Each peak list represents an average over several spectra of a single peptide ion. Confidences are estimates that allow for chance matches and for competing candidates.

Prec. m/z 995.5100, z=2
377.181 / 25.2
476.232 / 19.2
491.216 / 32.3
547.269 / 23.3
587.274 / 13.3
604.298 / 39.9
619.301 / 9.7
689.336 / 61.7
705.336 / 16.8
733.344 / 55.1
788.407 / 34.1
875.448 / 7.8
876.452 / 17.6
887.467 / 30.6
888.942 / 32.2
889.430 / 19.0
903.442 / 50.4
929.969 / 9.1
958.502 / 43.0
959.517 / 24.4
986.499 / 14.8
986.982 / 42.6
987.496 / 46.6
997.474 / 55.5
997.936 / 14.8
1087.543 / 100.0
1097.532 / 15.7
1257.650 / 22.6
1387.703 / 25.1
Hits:
* NVYNLEGIEAVVAAAEAEK - 99%
Molecular formula: C87H140N22O31
Share of listed intensity explained: 85%
Residues the ladder does not order: N1-V2, G7-I8, E16-K19
Matched peaks:
- 476.232: y4
- 547.269: y5
- 689.336: y7
- 788.407: y8
- 887.467: y9
- 958.502: y10
- 1087.543: y11
- 1257.650: y13
- 888.942: y17^2
- 377.181: b3
- 491.216: b4
- 604.298: b5
- 733.344: b6
- 903.442: b8
- 929.969: y18-NH3^2
- 587.274: b5-NH3
- 705.336: a6
- 875.448: a8
- 986.499: prec-H2O^2
- 986.982: prec-NH3^2
- 889.430: y17^2+i
- 959.517: y10+i
- 987.496: prec-NH3^2+i

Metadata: Sampled organism(s): Zea mays. Method used for fragmentation: CID.